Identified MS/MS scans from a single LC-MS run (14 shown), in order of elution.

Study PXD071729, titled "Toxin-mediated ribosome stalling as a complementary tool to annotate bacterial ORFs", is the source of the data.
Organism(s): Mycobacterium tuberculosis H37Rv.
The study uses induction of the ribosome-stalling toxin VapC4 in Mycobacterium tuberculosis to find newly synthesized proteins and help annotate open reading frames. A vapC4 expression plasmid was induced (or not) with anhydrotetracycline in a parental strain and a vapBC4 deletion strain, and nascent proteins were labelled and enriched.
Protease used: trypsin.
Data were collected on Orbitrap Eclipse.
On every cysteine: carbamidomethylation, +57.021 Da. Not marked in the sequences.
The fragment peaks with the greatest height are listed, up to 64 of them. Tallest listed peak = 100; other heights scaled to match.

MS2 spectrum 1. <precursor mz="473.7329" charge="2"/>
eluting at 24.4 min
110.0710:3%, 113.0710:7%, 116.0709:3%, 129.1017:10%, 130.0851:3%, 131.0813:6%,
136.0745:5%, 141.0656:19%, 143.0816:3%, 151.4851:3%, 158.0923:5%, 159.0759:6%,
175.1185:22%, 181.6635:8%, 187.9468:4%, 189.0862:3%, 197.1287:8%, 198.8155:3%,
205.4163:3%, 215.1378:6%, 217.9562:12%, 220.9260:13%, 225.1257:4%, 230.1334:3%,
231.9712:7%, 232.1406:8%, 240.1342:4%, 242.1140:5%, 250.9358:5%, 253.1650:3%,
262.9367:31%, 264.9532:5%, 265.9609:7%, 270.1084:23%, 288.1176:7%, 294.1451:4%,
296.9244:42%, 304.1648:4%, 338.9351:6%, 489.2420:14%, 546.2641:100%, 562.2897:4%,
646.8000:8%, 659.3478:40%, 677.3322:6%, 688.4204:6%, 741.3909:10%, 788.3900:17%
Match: GTELGGQER
Chance of being right: 0.99
Modifications: none; Formula: C37H63N13O16; Precursor error: -0.3 ppm; Explained intensity: 50%
Annotated peaks: 131.08 (a2) | 141.07 (b2-H2O) | 158.09 (y1-NH3) | 159.08 (b2) | 175.12 (y1) | 270.11 (b3-H2O) | 288.12 (b3) | 304.16 (y2) | 489.24 (y4) | 546.26 (y5) | 659.35 (y6) | 788.39 (y7)

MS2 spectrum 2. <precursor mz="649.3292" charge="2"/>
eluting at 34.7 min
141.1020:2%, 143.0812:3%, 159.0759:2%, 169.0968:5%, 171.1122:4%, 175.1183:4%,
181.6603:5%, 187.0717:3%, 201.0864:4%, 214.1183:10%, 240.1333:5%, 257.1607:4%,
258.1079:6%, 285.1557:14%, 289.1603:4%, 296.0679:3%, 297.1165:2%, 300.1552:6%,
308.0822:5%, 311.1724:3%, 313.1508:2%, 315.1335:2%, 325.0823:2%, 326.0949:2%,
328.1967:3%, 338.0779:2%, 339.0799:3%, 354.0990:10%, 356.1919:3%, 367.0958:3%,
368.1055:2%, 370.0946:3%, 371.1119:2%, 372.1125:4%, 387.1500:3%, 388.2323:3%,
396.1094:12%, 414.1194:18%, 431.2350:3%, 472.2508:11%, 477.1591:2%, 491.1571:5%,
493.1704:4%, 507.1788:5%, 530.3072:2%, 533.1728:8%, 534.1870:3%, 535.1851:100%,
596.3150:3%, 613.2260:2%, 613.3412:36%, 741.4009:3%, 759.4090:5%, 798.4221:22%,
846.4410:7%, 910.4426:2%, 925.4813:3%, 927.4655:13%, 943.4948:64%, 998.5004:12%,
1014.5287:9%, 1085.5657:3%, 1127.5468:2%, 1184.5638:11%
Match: IGEAEGQPQVNR
Chance of being right: 0.99
Modifications: none; Formula: C53H88N18O20; Precursor error: +1.2 ppm; Explained intensity: 26%
Annotated peaks: 171.11 (b2) | 175.12 (y1) | 258.11 (int GEA) | 289.16 (y2) | 300.16 (b3) | 387.15 (int GEAE) | 388.23 (y3) | 596.32 (y5-NH3) | 613.34 (y5) | 741.40 (y6) | 798.42 (y7) | 927.47 (y8) | 998.50 (y9) | 1127.55 (y10) | 1184.56 (y11)
Further peaks fit a co-eluting peptide: AAAAAPSGTAVGAGAR, 2+, precursor 649.84. Ions: 143.08 (b2) | 214.12 (b3) | 285.16 (b4) | 356.19 (b5) | 431.24 (y5) | 530.31 (y6) | 759.41 (y9) | 846.44 (y10) | 943.49 (y11) | 1014.53 (y12) | 1085.57 (y13)

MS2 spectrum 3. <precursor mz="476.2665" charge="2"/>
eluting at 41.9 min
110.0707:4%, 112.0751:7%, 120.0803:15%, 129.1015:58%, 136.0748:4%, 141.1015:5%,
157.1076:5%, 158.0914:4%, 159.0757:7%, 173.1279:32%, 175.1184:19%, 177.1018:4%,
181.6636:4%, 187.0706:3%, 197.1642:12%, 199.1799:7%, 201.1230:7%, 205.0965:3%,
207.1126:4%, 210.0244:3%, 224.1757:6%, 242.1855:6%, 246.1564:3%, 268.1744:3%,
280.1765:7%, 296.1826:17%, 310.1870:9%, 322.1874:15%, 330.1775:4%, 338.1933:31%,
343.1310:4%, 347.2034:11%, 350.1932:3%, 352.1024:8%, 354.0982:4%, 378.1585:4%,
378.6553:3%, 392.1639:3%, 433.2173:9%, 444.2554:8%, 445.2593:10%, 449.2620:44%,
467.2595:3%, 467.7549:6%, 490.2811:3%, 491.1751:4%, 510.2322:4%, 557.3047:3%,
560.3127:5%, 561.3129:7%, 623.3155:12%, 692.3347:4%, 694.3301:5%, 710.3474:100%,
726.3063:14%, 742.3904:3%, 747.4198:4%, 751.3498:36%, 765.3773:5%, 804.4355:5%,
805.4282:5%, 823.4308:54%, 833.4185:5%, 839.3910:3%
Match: KLSFETAR
Chance of being right: 0.99
Modifications: none; Formula: C42H70N12O13; Precursor error: -0.1 ppm; Explained intensity: 36%
Annotated peaks: 120.08 (imm. F) | 157.11 (y1-H2O) | 158.09 (y1-NH3) | 175.12 (y1) | 224.18 (b2-H2O) | 242.19 (b2) | 246.16 (y2) | 330.18 (y3-NH3) | 347.20 (y3) | 467.26 (precursor-H2O(2+)) | 467.75 (precursor-NH3(2+)) | 623.32 (y5) | 692.33 (y6-H2O) | 710.35 (y6) | 805.43 (y7-H2O) | 823.43 (y7)

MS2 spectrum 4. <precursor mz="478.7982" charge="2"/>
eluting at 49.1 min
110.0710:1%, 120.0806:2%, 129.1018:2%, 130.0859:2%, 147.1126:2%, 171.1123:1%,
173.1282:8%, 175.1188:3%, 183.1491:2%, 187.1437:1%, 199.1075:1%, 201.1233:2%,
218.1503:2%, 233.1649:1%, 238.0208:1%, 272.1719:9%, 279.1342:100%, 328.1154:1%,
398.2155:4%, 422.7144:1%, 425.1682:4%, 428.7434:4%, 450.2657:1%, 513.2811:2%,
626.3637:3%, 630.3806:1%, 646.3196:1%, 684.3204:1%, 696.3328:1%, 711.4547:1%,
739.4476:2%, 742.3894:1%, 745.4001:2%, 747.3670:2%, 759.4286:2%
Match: RNIELLAK
Chance of being right: 0.90
Modifications: none; Formula: C42H77N13O12; Precursor error: +0.4 ppm; Explained intensity: 10%
Annotated peaks: 129.10 (y1-H2O) | 130.09 (y1-NH3) | 147.11 (y1) | 201.12 (y2-NH3) | 218.15 (y2) | 513.28 (b4) | 626.36 (b5) | 711.45 (a6) | 739.45 (b6)

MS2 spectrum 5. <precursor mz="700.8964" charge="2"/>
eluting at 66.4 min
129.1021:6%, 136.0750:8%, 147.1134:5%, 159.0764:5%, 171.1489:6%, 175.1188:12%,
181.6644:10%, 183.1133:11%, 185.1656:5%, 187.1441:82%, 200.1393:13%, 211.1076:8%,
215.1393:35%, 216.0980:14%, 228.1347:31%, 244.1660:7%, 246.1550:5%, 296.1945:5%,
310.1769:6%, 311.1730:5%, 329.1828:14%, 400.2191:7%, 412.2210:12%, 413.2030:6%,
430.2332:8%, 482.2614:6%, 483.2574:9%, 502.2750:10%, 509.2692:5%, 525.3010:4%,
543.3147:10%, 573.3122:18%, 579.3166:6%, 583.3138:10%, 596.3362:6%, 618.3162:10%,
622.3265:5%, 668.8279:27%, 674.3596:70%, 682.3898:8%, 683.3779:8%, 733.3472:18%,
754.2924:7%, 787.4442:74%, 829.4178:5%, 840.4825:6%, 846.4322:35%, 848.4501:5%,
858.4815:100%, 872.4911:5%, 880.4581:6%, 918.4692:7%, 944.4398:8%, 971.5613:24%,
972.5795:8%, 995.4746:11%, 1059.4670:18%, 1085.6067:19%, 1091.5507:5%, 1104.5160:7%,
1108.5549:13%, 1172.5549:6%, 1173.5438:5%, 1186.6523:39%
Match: TITNLAITAQQAR
Chance of being right: 0.99
Modifications: none; Formula: C59H105N19O20; Precursor error: -0.1 ppm; Explained intensity: 59%
Annotated peaks: 175.12 (y1) | 187.14 (a2) | 215.14 (b2) | 216.10 (int TN) | 246.16 (y2) | 311.17 (int ITN-H2O) | 329.18 (int ITN) | 400.22 (int TNLA) | 412.22 (b4-H2O) | 413.20 (b4-NH3) | 430.23 (b4) | 502.28 (y4) | 525.30 (b5-H2O) | 543.31 (b5) | 573.31 (y5) | 596.34 (b6-H2O) | 674.36 (y6) | 787.44 (y7) | 858.48 (y8) | 971.56 (y9) | 1085.61 (y10) | 1186.65 (y11)
Further peaks fit a co-eluting peptide: LNLDDM[+15.9949]VTTAYK, 2+, precursor 700.34. Ions: 147.11 (y1) | 228.13 (b2) | 310.18 (y2) | 482.26 (y4) | 583.31 (y5) | 829.42 (y7) | 944.44 (y8) | 1059.47 (y9) | 1172.55 (y10)

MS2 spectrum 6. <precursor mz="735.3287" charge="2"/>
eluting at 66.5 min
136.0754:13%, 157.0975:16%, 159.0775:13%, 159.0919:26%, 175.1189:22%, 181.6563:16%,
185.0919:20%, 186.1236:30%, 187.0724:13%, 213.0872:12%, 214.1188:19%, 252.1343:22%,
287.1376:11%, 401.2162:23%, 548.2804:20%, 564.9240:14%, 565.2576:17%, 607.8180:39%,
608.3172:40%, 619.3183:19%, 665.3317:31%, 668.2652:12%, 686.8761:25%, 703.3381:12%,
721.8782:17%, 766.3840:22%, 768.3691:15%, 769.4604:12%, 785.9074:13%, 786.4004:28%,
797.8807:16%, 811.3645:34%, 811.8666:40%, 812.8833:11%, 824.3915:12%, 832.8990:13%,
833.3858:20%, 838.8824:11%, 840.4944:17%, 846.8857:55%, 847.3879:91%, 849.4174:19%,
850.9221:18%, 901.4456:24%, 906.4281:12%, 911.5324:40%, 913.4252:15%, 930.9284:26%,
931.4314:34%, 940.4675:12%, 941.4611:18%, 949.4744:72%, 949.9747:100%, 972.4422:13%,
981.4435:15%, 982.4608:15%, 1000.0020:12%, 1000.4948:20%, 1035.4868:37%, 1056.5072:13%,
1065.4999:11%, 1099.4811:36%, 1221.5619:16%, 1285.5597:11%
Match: SPWGEM[+15.9949]FASTGQR
Chance of being right: 0.90
Modifications: oxidation on M6; Formula: C63H92N18O21S; Precursor error: +1.6 ppm; Explained intensity: 19%
Annotated peaks: 157.10 (a2) | 159.09 (imm. W) | 175.12 (y1) | 185.09 (b2) | 548.28 (y5) | 619.32 (y6) | 766.38 (y7) | 849.42 (y8-CH4SO) | 913.43 (y8) | 1035.49 (y10-CH4SO) | 1099.48 (y10) | 1221.56 (y11-CH4SO) | 1285.56 (y11)

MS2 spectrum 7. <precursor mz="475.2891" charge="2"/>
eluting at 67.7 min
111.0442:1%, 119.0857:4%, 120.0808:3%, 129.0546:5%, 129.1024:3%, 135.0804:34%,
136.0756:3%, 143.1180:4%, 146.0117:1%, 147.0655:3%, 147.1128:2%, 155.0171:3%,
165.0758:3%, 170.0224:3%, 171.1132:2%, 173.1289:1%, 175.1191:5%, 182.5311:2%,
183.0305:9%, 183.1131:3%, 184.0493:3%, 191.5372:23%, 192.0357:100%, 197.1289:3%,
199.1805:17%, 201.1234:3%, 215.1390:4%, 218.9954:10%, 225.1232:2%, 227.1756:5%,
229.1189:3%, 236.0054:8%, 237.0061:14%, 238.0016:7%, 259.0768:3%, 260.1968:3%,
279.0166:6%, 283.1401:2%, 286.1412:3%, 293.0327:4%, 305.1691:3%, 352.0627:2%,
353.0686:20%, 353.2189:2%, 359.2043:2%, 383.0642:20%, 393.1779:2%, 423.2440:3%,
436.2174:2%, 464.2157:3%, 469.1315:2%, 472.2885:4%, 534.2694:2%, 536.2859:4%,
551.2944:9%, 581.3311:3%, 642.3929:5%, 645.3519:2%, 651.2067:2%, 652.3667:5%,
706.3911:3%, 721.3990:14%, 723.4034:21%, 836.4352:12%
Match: LLAASAYIK
Chance of being right: 0.90
Modifications: none; Formula: C45H76N10O12; Precursor error: -0.8 ppm; Explained intensity: 13%
Annotated peaks: 129.10 (y1-H2O) | 136.08 (imm. Y) | 147.11 (y1) | 199.18 (a2) | 227.18 (b2) | 260.20 (y2) | 581.33 (y5) | 652.37 (y6) | 723.40 (y7)

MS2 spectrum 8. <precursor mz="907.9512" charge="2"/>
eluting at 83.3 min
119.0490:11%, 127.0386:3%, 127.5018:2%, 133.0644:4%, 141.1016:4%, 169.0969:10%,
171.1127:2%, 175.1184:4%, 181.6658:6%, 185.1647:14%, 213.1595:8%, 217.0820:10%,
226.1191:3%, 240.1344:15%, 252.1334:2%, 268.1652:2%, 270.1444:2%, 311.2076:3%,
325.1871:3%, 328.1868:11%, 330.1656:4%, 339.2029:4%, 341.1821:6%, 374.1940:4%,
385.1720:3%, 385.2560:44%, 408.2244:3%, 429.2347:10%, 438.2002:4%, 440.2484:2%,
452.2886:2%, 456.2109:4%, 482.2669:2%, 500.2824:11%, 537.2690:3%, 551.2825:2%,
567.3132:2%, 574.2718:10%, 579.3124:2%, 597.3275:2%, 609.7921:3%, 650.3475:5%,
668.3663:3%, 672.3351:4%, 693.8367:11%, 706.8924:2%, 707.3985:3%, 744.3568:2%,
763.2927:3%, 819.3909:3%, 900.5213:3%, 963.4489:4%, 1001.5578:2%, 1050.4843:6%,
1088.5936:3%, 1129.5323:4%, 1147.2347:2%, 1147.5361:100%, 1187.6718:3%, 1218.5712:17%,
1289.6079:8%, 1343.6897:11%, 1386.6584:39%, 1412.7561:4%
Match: VLDTPAAPSGSFGDDPLR
Chance of being right: 0.99
Modifications: none; Formula: C79H123N21O28; Precursor error: +1.8 ppm; Explained intensity: 79%
Annotated peaks: 141.10 (int PA-CO) | 169.10 (int PA) | 175.12 (y1) | 185.16 (a2) | 213.16 (b2) | 217.08 (int DT) | 240.13 (int PAA) | 252.13 (int TPA-H2O) | 270.14 (int TPA) | 328.19 (b3) | 330.17 (int LDT) | 341.18 (int TPAA) | 385.17 (int DTPA) | 385.26 (y3) | 429.23 (b4) | 482.27 (y4-H2O) | 500.28 (y4) | 574.27 (y11(2+)) | 579.31 (b6-H2O) | 597.33 (b6) | 609.79 (y12(2+)) | 650.35 (b7-H2O) | 668.37 (b7) | 672.34 (y6) | 693.84 (y14(2+)) | 744.36 (y15(2+)) | 819.39 (y7) | 963.45 (y9) | 1050.48 (y10) | 1129.53 (y11-H2O) | 1147.54 (y11) | 1218.57 (y12) | 1289.61 (y13) | 1386.66 (y14)

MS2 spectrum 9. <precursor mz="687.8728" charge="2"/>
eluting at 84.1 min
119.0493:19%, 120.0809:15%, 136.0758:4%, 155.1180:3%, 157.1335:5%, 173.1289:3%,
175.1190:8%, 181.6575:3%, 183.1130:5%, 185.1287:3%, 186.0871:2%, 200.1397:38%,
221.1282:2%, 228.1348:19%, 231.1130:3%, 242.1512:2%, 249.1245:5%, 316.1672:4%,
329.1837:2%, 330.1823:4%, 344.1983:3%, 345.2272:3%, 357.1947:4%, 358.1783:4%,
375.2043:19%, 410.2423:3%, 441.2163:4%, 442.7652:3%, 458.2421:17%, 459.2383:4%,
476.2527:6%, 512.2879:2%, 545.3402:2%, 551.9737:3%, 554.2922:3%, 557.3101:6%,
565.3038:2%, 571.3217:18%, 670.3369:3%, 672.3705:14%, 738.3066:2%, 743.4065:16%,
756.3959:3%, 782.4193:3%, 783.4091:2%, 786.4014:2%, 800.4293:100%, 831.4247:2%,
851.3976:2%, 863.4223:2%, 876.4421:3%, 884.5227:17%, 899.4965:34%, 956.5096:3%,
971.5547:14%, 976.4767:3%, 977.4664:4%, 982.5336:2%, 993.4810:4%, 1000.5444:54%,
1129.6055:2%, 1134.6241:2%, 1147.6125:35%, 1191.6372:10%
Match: NLFTVGATPEVAR
Chance of being right: 0.99
Modifications: none; Formula: C61H99N17O19; Precursor error: +0.5 ppm; Explained intensity: 74%
Annotated peaks: 120.08 (imm. F) | 175.12 (y1) | 200.14 (a2) | 221.13 (int FT-CO) | 228.13 (b2) | 231.11 (int FT-H2O) | 249.12 (int FT) | 329.18 (int TVGA) | 345.23 (y3) | 357.19 (b3-H2O) | 358.18 (b3-NH3) | 375.20 (b3) | 458.24 (b4-H2O) | 476.25 (b4) | 554.29 (y5-NH3) | 557.31 (b5-H2O) | 565.30 (y11-H2O(2+)) | 571.32 (y5) | 672.37 (y6) | 743.41 (y7) | 782.42 (y8-H2O) | 783.41 (y8-NH3) | 800.43 (y8) | 899.50 (y9) | 982.53 (y10-H2O) | 1000.54 (y10) | 1147.61 (y11)

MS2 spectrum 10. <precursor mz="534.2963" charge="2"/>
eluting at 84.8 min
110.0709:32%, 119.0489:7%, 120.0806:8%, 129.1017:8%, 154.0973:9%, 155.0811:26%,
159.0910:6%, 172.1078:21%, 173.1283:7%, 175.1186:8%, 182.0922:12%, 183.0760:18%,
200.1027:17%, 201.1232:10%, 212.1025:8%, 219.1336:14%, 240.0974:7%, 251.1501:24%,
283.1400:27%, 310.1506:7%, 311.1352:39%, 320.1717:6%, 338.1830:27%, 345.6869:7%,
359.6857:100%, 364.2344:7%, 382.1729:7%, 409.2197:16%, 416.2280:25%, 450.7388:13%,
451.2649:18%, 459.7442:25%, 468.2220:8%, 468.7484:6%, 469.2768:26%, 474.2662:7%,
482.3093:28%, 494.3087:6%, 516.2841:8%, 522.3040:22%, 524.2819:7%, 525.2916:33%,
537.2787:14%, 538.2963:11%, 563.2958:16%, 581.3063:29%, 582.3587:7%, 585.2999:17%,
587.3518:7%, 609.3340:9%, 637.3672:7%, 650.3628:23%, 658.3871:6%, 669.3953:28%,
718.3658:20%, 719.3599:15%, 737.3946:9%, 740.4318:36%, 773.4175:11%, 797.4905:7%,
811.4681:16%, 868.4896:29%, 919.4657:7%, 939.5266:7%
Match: QAGAASLHLSL
Chance of being right: 0.99
Modifications: none; Formula: C46H78N14O15; Precursor error: +0.9 ppm; Explained intensity: 65%
Annotated peaks: 110.07 (imm. H) | 172.11 (a2) | 182.09 (b2-H2O) | 183.08 (b2-NH3) | 200.10 (b2) | 201.12 (y2-H2O) | 219.13 (y2) | 240.10 (b3-NH3) | 251.15 (int LH) | 310.15 (b4-H2O) | 311.14 (b4-NH3) | 320.17 (int SLH-H2O) | 338.18 (int SLH) | 359.69 (b8-H2O(2+)) | 364.23 (int LHL) | 382.17 (b5-NH3) | 409.22 (int ASLH) | 416.23 (b9-H2O(2+)) | 451.26 (y4-H2O) | 459.74 (b10-H2O(2+)) | 468.22 (b6-H2O) | 468.75 (b10(2+)) | 469.28 (y4) | 525.29 (precursor-H2O(2+)) | 581.31 (b7-H2O) | 582.36 (y5) | 669.40 (y6) | 718.37 (b8-H2O) | 740.43 (y7) | 811.47 (y8) | 868.49 (y9) | 919.47 (b10-NH3) | 939.53 (y10)
Further peaks fit a co-eluting peptide: NKLNDLEDALQQAK, 3+, precursor 533.95. Ions: 474.27 (y4) | 585.30 (b5) | 587.35 (y5) | 658.39 (y6) | 773.42 (y7)

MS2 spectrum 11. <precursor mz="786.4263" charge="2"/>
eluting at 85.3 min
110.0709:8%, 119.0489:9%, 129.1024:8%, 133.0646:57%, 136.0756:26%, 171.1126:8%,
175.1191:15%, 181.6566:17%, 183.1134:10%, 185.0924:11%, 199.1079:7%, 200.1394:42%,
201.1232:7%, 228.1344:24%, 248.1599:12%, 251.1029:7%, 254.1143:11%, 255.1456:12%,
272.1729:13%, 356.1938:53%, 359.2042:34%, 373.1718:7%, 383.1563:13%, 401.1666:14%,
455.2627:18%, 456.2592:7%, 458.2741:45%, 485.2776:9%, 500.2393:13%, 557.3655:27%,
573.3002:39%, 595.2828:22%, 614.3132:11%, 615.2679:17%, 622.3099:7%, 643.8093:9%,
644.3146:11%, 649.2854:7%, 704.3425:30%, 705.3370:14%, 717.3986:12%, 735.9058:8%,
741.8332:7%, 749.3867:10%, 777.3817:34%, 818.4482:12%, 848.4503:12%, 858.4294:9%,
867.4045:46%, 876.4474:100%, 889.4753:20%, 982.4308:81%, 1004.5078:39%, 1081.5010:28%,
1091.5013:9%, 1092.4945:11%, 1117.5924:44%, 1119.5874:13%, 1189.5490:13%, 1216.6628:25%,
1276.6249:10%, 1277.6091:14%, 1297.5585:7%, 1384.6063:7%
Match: NLQVIDATCPLVTK
Chance of being right: 0.99
Modifications: only the fixed ones; Formula: C68H118N18O22S; Precursor error: -0.5 ppm; Explained intensity: 26%
Annotated peaks: 129.10 (y1-H2O) | 200.14 (a2) | 228.13 (b2) | 248.16 (y2) | 356.19 (b3) | 455.26 (b4) | 557.37 (y5) | 717.40 (y6) | 818.45 (y7) | 889.48 (y8) | 1004.51 (y9) | 1117.59 (y10) | 1216.66 (y11)
Further peaks fit a co-eluting peptide: KAGEVEYVPSSEVDYMDVSPR, 3+, precursor 786.37. Ions: 175.12 (y1) | 272.17 (y2) | 359.20 (y3) | 458.27 (y4) | 573.30 (y5) | 614.31 (b6) | 704.34 (y6) | 777.38 (b7) | 867.40 (y7) | 876.45 (b8) | 982.43 (y8) | 1081.50 (y9) | 1384.61 (y12)

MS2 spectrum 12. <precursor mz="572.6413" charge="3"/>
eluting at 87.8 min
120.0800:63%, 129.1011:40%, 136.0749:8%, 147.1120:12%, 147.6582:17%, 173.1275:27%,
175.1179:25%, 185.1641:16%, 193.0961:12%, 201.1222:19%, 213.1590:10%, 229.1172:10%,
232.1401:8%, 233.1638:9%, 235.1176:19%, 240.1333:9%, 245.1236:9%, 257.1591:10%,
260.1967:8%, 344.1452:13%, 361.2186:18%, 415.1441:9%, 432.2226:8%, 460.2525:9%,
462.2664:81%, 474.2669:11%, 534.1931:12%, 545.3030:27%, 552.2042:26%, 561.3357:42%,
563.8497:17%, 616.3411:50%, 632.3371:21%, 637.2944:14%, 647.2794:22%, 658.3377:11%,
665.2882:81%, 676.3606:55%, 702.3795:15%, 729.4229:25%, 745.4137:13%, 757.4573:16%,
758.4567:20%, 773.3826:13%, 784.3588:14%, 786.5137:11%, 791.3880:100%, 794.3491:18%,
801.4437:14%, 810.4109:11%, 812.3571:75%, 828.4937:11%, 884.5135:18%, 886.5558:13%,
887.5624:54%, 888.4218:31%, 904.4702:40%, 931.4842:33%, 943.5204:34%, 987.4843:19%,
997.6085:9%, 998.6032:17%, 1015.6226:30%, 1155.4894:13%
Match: MRQEITEVIALQER
Chance of being right: 0.90
Modifications: none; Formula: C72H126N22O24S; Precursor error: -0.9 ppm; Explained intensity: 14%
Annotated peaks: 175.12 (y1) | 432.22 (y3) | 545.30 (y4) | 616.34 (y5) | 658.34 (b5) | 729.42 (y6) | 828.49 (y7) | 888.42 (b7) | 987.48 (b8)
Further peaks fit a co-eluting peptide: HPDSDIFLDDVTVSR, 3+, precursor 572.61. Ions: 235.12 (b2) | 361.22 (y3) | 462.27 (y4) | 552.20 (b5) | 561.34 (y5) | 665.29 (b6) | 676.36 (y6) | 791.39 (y7) | 812.36 (b7) | 904.47 (y8) | 1155.49 (b10)

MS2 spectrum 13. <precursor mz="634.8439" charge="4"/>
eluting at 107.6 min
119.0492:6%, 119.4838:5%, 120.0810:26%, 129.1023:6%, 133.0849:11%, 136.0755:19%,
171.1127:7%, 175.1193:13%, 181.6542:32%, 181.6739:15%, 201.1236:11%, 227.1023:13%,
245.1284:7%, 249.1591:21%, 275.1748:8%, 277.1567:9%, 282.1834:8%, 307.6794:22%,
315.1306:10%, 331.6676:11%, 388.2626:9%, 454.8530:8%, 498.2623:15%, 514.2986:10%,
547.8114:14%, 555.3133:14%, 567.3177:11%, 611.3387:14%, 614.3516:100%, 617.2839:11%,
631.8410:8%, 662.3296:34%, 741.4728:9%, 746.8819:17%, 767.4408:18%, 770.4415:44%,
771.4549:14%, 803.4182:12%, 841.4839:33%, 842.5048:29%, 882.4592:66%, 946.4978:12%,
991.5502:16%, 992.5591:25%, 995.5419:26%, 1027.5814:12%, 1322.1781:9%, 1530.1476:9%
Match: TPVEAIGVDLVAGADTSVAGVPELAGK
Chance of being right: 0.90
Modifications: none; Formula: C111H186N28O39; Precursor error: +1.3 ppm; Explained intensity: 49%
Annotated peaks: 129.10 (y1-H2O) | 171.11 (a2) | 227.10 (int PE) | 275.17 (y3) | 307.68 (y6(2+)) | 315.13 (int AGAD) | 388.26 (y4) | 498.26 (b5) | 514.30 (y11(2+)) | 567.32 (int PVEAIG) | 611.34 (b6) | 614.35 (y6) | 767.44 (b8) | 770.44 (y8) | 841.48 (y9) | 882.46 (b9) | 995.54 (b10) | 1027.58 (y11)

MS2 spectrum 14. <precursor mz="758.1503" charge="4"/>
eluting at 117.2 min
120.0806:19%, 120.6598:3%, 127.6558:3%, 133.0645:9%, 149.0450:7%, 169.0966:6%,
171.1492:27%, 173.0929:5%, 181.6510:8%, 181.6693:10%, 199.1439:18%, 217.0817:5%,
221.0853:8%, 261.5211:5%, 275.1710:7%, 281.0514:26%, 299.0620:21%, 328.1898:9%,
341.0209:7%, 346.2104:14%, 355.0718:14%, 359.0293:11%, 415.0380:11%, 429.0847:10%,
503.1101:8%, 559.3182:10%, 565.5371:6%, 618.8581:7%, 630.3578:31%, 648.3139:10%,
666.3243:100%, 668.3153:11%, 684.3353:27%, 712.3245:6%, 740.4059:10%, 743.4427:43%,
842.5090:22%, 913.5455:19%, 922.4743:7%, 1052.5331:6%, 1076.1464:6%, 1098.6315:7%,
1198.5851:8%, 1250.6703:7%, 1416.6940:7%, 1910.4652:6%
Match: VVEAFAPAHVVEFFATTDGQAVLANVAGAK
Chance of being right: 0.90
Modifications: none; Formula: C139H213N35O41; Precursor error: +2.1 ppm; Explained intensity: 37%
Annotated peaks: 120.08 (imm. F) | 171.15 (a2) | 199.14 (b2) | 275.17 (y3) | 328.19 (b3) | 346.21 (y4) | 559.32 (y6) | 630.36 (y7) | 743.44 (y8) | 842.51 (y9) | 913.55 (y10) | 922.47 (b9) | 1098.63 (y12)